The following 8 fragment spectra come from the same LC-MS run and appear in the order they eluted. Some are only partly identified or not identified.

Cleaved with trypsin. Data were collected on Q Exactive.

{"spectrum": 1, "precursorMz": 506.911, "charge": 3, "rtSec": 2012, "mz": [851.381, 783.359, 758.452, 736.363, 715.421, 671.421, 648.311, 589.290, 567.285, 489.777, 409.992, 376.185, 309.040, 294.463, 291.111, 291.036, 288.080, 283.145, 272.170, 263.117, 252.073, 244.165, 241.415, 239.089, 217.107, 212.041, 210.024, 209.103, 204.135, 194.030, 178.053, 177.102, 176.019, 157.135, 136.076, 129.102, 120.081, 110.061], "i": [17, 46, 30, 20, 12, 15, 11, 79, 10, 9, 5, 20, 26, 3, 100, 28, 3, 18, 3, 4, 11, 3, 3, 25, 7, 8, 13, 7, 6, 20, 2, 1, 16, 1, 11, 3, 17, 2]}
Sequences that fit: {"AHSASITDFGGVGDGK": 0.90}
Precursor neutral mass: 1517.711 Da
Assignments: 589.290 y7; 783.359 b8; 736.363 y8; 376.185 y4; 851.381 y9; 120.081 imm. F; 567.285 b6; 209.103 b2; 204.135 y2; 129.102 y1-H2O

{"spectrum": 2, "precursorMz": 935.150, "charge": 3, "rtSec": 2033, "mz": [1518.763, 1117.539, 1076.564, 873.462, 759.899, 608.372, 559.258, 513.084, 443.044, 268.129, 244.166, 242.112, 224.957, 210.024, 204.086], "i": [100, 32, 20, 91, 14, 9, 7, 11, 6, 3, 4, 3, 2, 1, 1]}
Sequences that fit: {"LAVTVAAAGGSGGATTPSTGTTTPTTGTTAPK": 0.60, "other": 0.40}
Precursor neutral mass: 2802.428 Da
Assignments: 1518.763 y16; 873.462 y9; 759.899 y16++; 608.372 b7-H2O; 244.166 y2

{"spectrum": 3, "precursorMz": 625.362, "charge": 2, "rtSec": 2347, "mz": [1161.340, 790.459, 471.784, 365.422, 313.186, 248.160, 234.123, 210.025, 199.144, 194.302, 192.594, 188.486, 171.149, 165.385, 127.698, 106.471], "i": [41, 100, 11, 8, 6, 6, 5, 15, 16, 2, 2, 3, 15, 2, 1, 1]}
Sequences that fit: {"VVNFGTTAVITK": 0.90}
Precursor neutral mass: 1248.709 Da
Assignments: 790.459 y8; 199.144 b2; 171.149 a2; 248.160 y2; 313.186 b3

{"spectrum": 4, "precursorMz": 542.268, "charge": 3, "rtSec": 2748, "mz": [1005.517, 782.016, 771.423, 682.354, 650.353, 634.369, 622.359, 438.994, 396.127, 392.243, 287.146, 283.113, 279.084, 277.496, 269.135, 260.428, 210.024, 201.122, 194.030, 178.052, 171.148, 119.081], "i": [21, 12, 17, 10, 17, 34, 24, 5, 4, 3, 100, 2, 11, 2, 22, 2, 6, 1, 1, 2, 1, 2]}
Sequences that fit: {"TC(cam)SASLSFHVVNFR": 0.90}
Precursor neutral mass: 1623.782 Da
Assignments: 634.369 y5; 1005.517 y8; 771.423 y6; 682.354 y12++

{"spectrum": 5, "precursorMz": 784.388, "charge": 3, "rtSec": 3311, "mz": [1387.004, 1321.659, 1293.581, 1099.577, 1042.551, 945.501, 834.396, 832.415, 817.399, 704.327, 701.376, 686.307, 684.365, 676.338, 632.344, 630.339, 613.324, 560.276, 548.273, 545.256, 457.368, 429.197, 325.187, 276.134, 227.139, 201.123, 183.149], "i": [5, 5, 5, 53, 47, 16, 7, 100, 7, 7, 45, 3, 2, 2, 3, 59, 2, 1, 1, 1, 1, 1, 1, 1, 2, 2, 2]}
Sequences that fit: {"LEGEFQITNGYGPIMAPQVMR": 0.90}
Precursor neutral mass: 2350.142 Da
Assignments: 832.415 y7; 630.339 y5; 1099.577 y10; 1042.551 y9; 701.376 y6; 945.501 y8; 704.327 b6; 817.399 b7; 686.307 b6-H2O; 276.134 int(FQ); 325.187 int(PQV); 429.197 b4

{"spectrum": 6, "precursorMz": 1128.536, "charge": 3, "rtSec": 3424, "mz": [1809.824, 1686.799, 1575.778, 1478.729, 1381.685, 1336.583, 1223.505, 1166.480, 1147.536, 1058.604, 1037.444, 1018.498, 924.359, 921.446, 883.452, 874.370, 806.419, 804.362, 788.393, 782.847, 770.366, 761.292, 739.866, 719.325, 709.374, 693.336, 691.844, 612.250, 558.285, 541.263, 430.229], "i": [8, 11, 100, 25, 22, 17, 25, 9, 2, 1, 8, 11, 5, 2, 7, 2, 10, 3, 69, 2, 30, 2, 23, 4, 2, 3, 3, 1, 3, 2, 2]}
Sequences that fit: {"YPWTC(cam)TDIEGITSGVQPPPC(cam)QLLPDQGPEK": 0.90}
Precursor neutral mass: 3382.586 Da
Assignments: 1575.778 y14; 788.393 y14++; 770.366 y7; 1223.505 b10; 1478.729 y13; 739.866 y13++; 1381.685 y12; 1336.583 b11; 1686.799 y15-NH3; 1166.480 b9; 1037.444 b8; 883.452 y8; 924.359 b7; 558.285 y5; 693.336 int(PPPC(cam)QL); 430.229 y4; 709.374 int(PPC(cam)QLL); 761.292 int(PWTC(cam)TD); 541.263 y5-NH3

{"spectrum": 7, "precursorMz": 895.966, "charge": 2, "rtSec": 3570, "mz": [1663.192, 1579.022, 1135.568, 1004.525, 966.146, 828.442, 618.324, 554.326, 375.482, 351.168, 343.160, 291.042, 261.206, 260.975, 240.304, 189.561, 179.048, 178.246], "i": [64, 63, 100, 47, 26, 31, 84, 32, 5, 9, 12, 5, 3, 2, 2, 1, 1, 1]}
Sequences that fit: {"VTINDLMLC(cam)LPAVM(ox)GK": 0.90}
Precursor neutral mass: 1789.917 Da
Assignments: 1135.568 y10; 618.324 y6; 1004.525 y9; 554.326 y6-CH4SO; 343.160 int(IND); 351.168 y3

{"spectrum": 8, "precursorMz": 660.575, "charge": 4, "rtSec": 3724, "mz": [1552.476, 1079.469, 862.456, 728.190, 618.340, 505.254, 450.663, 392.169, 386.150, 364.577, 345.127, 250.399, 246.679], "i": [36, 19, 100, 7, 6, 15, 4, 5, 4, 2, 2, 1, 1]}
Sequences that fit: {"SLIC(cam)YQAQDLLSPC(cam)QPFLLGC(cam)R": 0.60, "other": 0.40}
Precursor neutral mass: 2638.271 Da
Assignments: 862.456 y7; 1079.469 b9; 505.254 y4; 618.340 y5; 392.169 y3; 386.150 int(PC(cam)Q)